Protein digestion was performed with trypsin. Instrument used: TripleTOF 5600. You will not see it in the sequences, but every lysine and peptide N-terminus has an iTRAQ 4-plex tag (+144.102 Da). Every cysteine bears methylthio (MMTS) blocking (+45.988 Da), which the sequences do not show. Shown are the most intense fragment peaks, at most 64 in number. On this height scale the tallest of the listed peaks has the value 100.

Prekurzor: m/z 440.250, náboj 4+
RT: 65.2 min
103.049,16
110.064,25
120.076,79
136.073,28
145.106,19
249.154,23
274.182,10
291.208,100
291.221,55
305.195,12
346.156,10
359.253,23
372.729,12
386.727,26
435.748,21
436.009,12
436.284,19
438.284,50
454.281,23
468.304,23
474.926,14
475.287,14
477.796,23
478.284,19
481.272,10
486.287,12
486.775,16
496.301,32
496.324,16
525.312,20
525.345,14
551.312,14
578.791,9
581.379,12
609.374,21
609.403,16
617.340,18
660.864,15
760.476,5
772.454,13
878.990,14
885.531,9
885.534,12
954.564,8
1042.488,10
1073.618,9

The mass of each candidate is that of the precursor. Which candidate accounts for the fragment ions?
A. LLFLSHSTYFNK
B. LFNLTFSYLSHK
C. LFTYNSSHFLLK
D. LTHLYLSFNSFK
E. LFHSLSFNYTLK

D, which is LTHLYLSFNSFK.

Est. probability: 99%
Matched peaks:
136.073: Y immonium
305.195: b(4)^2+
386.727: b(5)^2+
435.748: precursor-H2O^4+
438.284: y(2)
468.304: a(3)
478.284: b(3)-H2O
496.301: b(3)
525.312: y(3)
551.312: b(8)-H2O^2+
609.374: b(4)
617.340: b(9)^2+
660.864: b(10)^2+
772.454: b(5)
885.531: b(6)
954.564: b(7)-H2O